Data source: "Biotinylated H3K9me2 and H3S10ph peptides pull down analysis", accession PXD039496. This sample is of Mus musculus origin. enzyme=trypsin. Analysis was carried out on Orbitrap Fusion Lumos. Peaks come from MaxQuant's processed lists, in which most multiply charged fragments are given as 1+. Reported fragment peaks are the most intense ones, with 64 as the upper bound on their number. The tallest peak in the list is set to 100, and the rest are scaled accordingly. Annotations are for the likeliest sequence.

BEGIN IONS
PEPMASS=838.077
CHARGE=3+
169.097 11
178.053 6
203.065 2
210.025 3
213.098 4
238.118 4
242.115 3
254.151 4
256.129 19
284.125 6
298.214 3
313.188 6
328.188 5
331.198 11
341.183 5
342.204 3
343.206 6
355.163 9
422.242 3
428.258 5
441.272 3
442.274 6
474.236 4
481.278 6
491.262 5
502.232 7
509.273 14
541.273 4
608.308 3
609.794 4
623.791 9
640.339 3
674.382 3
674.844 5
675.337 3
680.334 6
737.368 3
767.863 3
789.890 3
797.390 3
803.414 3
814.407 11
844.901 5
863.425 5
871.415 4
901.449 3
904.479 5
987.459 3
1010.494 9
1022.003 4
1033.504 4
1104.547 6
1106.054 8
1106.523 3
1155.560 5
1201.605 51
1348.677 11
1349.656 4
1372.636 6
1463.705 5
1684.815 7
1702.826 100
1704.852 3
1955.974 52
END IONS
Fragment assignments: 169.097 int PA | 203.065 b2 | 238.118 int PAS-H2O | 242.115 int SPG | 254.151 int PGV | 256.129 int PAS | 284.125 b3-H2O | 313.188 y3-H2O | 331.198 y3 | 341.183 int SPGV | 355.163 int PAAD | 422.242 int PGVPA | 442.274 y4-NH3 | 502.232 int PAADF | 509.273 int PASPGV | 674.382 y6 | 674.844 y12++ | 767.863 y14++ | 803.414 y7 | 901.449 y17++ | 904.479 y8 | 1022.003 y20++ | 1033.504 y9 | 1104.547 y10 | 1106.054 y22++ | 1201.605 y11 | 1348.677 y12 | 1463.705 y13 | 1684.815 y16-H2O | 1702.826 y16 | 1955.974 y19
Ranked matches: {"DSVPASPGVPAADFPAETEQSKPSK": 0.99}
Mods: none; Chemical formula: C109H170N28O40; Calculated monoisotopic mass: 2511.2129 Da; Matched intensity: 72%; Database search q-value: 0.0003; Source protein: DNA topoisomerase 2-alpha (Top2a, Q01320); Residues: 1383-1407; Measured neutral mass: 2511.209 Da